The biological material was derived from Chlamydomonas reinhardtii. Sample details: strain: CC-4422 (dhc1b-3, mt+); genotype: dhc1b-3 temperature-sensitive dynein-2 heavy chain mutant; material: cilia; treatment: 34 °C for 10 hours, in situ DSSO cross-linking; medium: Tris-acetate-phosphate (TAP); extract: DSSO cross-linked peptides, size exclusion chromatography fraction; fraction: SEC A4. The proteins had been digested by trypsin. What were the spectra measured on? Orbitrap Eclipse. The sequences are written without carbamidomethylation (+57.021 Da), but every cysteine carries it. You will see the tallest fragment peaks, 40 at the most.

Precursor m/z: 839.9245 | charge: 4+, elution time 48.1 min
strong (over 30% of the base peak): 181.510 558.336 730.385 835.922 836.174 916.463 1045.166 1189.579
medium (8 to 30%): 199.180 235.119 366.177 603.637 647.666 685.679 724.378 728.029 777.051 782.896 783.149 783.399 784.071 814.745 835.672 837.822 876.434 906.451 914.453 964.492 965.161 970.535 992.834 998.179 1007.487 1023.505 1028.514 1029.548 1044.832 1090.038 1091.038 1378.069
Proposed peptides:
1. LDHTLGNLNTVHMFPHLNICLWGDGNLVR: 0.90
Mods: only the fixed ones
Formula: C149H230N44O41S2
Calculated mass: 3355.6707 Da
Mass error: -0.5 ppm
Intensity explained: 53%
Bonds covered: 12 of 28
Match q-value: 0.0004
Source protein: thiamine diphosphokinase (CHLRE_01g040050v5, A0A2K3E7B3)
Position in protein: 309-337
Protein's organism: Chlamydomonas reinhardtii
Residues whose order the peaks leave open: L1-D2, T4-V11, H12-H16, G23-D24, G25-L27, V28-R29
Annotation: y5 = 558.336, y7 +GD = 730.385, y8 +W = 916.463, y9 +L = 1029.548, y10 +C = 1189.579, y18++ = 1090.038, y27++++ = 782.896, b3 +LDH = 366.177, b16++ = 914.453, b17+++ +L = 647.666, b18+++ +N = 685.679, b22+++ = 876.434, b27+++ = 1028.514, prec-NH3++++ = 835.672, y27++++ isotope = 783.149, y27++++ 2nd isotope = 783.399, prec-NH3++++ isotope = 835.922, prec-NH3++++ 2nd isotope = 836.174